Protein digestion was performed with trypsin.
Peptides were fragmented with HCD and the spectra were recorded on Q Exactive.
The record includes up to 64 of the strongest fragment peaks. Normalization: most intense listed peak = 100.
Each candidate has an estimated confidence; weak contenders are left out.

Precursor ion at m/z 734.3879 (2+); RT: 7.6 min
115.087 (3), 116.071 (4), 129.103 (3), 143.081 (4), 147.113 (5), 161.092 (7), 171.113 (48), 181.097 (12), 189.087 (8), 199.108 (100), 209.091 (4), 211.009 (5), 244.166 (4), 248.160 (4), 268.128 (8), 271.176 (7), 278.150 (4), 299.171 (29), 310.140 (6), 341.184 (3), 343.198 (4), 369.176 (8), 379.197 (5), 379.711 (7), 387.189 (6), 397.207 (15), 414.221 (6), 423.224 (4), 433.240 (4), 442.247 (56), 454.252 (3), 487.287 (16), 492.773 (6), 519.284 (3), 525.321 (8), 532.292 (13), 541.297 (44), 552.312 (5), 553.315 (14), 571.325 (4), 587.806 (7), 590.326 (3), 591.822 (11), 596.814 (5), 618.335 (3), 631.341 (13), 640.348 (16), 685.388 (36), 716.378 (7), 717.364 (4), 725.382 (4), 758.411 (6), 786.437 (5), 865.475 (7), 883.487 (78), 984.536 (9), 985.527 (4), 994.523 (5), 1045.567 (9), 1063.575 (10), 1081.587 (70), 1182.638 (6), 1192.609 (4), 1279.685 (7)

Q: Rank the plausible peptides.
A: STPTPTPTPTPAATK [0.99]

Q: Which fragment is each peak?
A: int. TP (199.108), y9 (883.487), y11 (1081.587), y9²⁺ (442.247), int. TP-CO (171.113), y11²⁺ (541.297), y7 (685.388), y13²⁺ (640.348), y5 (487.287), int. TPTP (397.207), y11-H2O²⁺ (532.292), y13-H2O²⁺ (631.341), int. TP-H2O (181.097), y12²⁺ (591.822), y11-H2O (1063.575), y10 (984.536), b4-H2O (369.176), b2 (189.087), b3-H2O (268.128), a2 (161.092), y9-H2O (865.475), y13 (1279.685), y12 (1182.638), b4 (387.189), y10²⁺ (492.773), y1 (147.113), y8 (786.437), y2 (248.160), precursor-H2O²⁺ (725.382), int. AA (143.081), y9-H2O²⁺ (433.240), y7²⁺ (343.198), int. TPAA (341.184), y1-H2O (129.103), int. AA-CO (115.087)

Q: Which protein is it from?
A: Uncharacterized transmembrane protein DDB_G0282483 (DDB_G0282483, Q54SG3, Dictyostelium discoideum), residues 239 to 253.

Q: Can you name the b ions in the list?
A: b2 and b4.

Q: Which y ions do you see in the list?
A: y1, y2, y5, y7, y8, y9, y10, y11, y12 and y13.

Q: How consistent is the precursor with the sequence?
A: Referenced to the computed m/z of 734.3881, the error is -0.3 ppm.